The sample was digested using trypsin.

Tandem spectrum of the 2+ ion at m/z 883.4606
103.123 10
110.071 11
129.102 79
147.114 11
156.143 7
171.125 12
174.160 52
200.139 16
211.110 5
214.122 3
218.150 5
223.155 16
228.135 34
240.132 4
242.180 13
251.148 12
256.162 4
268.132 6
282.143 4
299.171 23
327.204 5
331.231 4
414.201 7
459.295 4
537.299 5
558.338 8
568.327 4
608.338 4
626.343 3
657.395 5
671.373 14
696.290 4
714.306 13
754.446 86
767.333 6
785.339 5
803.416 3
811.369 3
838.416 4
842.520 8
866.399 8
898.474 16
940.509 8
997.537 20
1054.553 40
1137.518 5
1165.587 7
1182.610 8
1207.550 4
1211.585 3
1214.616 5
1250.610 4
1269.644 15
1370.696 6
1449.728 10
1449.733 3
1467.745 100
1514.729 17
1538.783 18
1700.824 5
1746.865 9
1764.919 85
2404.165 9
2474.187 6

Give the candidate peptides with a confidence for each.
NLAPTSQGGGEPPTGALAK
Confidence: 0.99
Could also be: none found

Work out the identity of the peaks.
y1-H2O 129.102 | y1 147.114 | a2 200.139 | b2-NH3 211.110 | y2 218.150 | b2 228.135 | b3-NH3 282.143 | b3 299.171 | y3 331.231 | int PTSQ 414.201 | y5 459.295 | y7 657.395 | y8 754.446 | b10-NH3 866.399 | y10 940.509 | y11 997.537 | y12 1054.553 | y13-NH3 1165.587 | y13 1182.610 | y14 1269.644 | y15 1370.696 | y16-H2O 1449.733 | y16 1467.745 | y17 1538.783

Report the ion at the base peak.
The ion observed at m/z 1467.745 is y16. It represents the last 16 residues (PTSQGGGEPPTGALAK), charge 1+.

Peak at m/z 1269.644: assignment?
The peak at m/z 1269.644 belongs to y14, i.e. the last 14 residues (SQGGGEPPTGALAK), charge 1+.

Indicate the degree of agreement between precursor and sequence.
A theoretical m/z of 883.4576 puts the error at +3.4 ppm.